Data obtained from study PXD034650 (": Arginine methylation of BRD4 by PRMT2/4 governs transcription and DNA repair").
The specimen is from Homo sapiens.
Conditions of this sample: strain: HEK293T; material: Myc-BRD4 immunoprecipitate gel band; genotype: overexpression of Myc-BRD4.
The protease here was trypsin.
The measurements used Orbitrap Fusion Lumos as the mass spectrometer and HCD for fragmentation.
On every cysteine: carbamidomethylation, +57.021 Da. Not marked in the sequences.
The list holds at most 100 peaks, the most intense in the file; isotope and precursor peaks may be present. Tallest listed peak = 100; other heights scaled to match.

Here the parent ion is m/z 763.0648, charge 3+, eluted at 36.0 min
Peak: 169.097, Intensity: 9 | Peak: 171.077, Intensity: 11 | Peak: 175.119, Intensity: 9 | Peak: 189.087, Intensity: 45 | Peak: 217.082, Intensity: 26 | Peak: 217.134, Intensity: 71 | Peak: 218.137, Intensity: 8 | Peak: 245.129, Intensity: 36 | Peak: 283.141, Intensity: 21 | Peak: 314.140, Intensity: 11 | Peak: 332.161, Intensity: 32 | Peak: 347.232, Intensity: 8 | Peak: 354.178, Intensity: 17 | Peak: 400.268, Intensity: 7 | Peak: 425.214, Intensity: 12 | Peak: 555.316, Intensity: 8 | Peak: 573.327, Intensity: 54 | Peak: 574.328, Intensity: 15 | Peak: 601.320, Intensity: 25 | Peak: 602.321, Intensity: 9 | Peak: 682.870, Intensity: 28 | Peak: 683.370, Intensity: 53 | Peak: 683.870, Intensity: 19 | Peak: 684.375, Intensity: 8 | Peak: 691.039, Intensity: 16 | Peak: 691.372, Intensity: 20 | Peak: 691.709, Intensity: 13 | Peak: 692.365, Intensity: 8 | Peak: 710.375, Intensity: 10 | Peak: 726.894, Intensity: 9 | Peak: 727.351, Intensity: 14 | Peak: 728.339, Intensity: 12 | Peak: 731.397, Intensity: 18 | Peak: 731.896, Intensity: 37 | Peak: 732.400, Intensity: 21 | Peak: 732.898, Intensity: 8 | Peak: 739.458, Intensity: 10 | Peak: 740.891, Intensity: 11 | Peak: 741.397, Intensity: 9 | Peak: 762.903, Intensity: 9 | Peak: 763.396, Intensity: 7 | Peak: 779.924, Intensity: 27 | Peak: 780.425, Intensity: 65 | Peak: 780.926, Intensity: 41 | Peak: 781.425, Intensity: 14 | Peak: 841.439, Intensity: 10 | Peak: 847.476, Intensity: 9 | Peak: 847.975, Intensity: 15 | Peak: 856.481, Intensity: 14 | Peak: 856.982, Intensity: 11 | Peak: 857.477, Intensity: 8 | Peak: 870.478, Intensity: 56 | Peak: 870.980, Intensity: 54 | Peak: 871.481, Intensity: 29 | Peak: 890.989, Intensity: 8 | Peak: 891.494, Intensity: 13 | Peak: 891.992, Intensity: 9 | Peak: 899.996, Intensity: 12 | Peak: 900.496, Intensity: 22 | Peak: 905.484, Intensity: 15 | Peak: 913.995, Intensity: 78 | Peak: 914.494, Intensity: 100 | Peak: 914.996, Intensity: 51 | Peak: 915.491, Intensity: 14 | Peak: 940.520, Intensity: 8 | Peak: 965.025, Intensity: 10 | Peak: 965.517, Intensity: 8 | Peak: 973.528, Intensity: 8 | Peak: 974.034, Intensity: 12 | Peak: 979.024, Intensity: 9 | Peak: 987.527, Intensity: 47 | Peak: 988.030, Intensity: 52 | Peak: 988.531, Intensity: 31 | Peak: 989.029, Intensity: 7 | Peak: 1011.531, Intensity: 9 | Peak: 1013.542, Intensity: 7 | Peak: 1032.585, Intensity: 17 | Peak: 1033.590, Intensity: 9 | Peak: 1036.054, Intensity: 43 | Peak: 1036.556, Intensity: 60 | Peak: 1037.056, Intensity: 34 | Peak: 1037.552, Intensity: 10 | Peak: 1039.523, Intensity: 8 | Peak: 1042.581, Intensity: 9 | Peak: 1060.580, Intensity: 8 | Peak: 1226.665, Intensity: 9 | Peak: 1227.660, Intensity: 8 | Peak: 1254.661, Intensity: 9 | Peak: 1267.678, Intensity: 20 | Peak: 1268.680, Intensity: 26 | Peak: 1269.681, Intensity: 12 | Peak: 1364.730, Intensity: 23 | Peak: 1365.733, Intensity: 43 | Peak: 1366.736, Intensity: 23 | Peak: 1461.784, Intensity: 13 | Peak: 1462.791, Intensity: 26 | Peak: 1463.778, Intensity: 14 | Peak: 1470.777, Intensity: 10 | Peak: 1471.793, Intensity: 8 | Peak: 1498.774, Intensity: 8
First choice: SEPFSPS(fo)LRPEPPKHPESIK
Confidence: very low, 25%
Lower-ranked matches: SEPFS(fo)PSLRPEPPKHPESIK, very low, 10%
Too few site-determining ions to place the modification firmly.
Measured neutral mass: 2286.173 Da
Labelled peaks, assuming the first: 189.09 a2+, 217.08 b2+, 332.16 int PFS, 347.23 y3+, 555.32 y5-H2O+, 573.33 y5+, 574.33 y5+ M+1, 691.04 y18+++, 691.37 y18+++ M+1, 691.71 y18+++ M+2, 870.48 y15++, 870.98 y15++ M+1, 871.48 y15++ M+2, 905.48 y16-NH3++, 914.00 y16++, 914.49 y16++ M+1, 915.00 y16++ M+2, 915.49 y16++ M+3, 979.02 y17-NH3++, 987.53 y17++, 988.03 y17++ M+1, 988.53 y17++ M+2, 989.03 y17++ M+3, 1032.59 y9+, 1033.59 y9+ M+1, 1036.05 y18++, 1036.56 y18++ M+1, 1037.06 y18++ M+2, 1037.55 y18++ M+3